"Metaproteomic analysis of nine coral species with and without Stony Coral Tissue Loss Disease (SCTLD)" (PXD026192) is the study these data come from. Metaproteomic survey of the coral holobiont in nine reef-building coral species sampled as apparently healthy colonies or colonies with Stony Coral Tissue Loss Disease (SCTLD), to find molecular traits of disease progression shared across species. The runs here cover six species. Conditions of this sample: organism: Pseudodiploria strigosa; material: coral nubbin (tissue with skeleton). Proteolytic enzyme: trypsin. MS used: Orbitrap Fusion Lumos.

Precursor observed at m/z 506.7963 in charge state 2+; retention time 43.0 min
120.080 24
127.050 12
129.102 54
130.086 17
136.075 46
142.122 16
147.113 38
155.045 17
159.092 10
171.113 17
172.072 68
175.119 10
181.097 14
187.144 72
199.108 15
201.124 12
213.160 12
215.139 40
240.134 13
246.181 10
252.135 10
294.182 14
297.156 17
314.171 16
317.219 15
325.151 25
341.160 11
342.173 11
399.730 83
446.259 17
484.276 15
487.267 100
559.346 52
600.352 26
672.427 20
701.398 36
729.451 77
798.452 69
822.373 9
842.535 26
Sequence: ITPTIPGWK [99%]
Theoretical neutral mass: 1011.5753 Da | Precursor mass error: +2.7 ppm | Cleavages seen: 5 of 8 | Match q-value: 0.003 | Precursor neutral mass: 1011.578 Da | Order taken from the database: I1-T2, P6-W8
Fragment assignments: {"y4": 487.267, "y7²⁺": 399.730, "a2": 187.144, "y7": 798.452, "y1-H2O": 129.102, "b2": 215.139, "y1": 147.113, "y6": 701.398, "y5": 600.352, "y1-NH3": 130.086, "int TP-CO": 171.113, "int TP": 199.108, "b3-H2O": 294.182, "int TP-H2O": 181.097, "int PGW": 341.160, "immonium W": 159.092}